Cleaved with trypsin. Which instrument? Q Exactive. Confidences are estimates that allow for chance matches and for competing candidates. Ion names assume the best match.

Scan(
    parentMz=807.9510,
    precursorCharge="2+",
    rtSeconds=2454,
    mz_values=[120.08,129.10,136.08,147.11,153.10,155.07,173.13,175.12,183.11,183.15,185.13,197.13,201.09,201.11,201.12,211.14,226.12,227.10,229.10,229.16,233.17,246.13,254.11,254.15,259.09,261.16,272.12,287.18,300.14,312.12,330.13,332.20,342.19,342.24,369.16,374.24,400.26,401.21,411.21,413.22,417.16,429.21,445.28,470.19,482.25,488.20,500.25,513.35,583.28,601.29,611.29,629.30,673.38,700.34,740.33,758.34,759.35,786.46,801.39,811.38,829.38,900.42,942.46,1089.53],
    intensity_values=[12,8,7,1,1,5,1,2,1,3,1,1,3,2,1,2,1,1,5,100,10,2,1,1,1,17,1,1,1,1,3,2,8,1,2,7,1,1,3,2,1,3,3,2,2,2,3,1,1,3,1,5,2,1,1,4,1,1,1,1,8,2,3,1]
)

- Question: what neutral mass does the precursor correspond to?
  1613.887 Da = 2 × (m/z − 1.00728).

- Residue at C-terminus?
  L/I, leucine or isoleucine.

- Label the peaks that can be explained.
  229.16: y2 +PL, 342.24: y3 +L, 261.16: b2 +IF, 374.24: b3 +L, 445.28: b4 +A, 673.38: b6 +PM, 786.46: b7 +L, 211.14: y2-H2O, 233.17: a2, 173.13: int. LS-CO, 183.11: int. LS-H2O, 185.13: int. LA, 201.09: int. AE, 201.12: int. LS, 259.09: int. EE, 300.14: int. APM, 312.12: int. AEE-H2O, 330.13: int. AEE, 332.20: int. FLA, 342.19: int. PML, 413.22: int. LAPM, 417.16: int. SAEE, 429.21: int. PMLS, 500.25: int. PMLSA, 629.30: int. PMLSAE, 120.08: Imm-F

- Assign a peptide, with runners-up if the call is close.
  IFLAPMLSAEEALPL
Estimated confidence: 0.99

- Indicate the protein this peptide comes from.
  CHASE3 domain-containing protein (NITMOv2_4532, A0A0K2GJ01), residues 77 to 91.

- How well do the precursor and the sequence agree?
  The m/z calculates to 807.9442, so the error is +8.4 ppm.

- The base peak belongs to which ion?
  Identity of m/z 229.16: y2 - the last 2 residues (PL), charge 1+.

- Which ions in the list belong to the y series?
  y2 and y3.